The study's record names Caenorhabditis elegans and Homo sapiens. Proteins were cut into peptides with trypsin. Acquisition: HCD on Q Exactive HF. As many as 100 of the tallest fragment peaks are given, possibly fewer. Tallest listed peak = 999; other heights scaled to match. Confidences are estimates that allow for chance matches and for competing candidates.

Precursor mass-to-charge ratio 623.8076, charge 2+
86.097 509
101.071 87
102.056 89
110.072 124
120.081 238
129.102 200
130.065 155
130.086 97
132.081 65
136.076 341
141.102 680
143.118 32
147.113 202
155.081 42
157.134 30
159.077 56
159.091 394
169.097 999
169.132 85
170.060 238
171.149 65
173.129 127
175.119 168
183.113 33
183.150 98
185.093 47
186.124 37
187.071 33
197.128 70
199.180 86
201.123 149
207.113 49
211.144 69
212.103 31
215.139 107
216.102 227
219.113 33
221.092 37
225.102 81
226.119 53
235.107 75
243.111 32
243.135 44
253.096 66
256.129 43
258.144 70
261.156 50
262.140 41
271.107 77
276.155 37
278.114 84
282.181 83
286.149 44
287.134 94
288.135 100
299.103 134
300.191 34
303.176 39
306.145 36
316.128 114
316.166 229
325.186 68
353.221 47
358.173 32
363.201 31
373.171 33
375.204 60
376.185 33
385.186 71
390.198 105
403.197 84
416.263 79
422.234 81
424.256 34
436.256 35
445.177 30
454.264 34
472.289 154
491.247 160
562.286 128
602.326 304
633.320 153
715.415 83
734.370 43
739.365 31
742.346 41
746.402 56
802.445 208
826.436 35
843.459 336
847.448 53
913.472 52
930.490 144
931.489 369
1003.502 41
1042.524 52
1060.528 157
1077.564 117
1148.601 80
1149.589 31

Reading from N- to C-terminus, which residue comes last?
Arginine, i.e. R.

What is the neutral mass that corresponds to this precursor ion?
Subtract 1.00728 from the m/z and multiply the result by 2: 1245.601 Da.

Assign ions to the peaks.
y1 +R at 175.12; y2 +Q at 303.18; y3 +I at 416.26; y5 +GE at 602.33; y6 +I at 715.42; y7 +S at 802.45; y8 +E at 931.49; y9 +E at 1060.53; b2 +WE at 316.13; b3 +E at 445.18; y2-NH3 at 286.15; y8-H2O at 913.47; y9-H2O at 1042.52; a2 at 288.14; SIG internal at 258.14; Imm-L/I at 86.10; Imm-Q at 101.07; Imm-E at 102.06; Imm-W at 159.09

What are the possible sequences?
WEESIGEIQR
ID confidence: 0.99
Probably co-isolated: PAFSPLAATNEK, 2+, precursor 623.33. Ions: y1 at 147.11; b2 at 169.10; y2 at 276.16; b3 at 316.17; y3 at 390.20; b4 at 403.20; y4 at 491.25; y5 at 562.29; y6 at 633.32; y7 at 746.40; y8 at 843.46; y9 at 930.49; y10 at 1077.56; y11 at 1148.60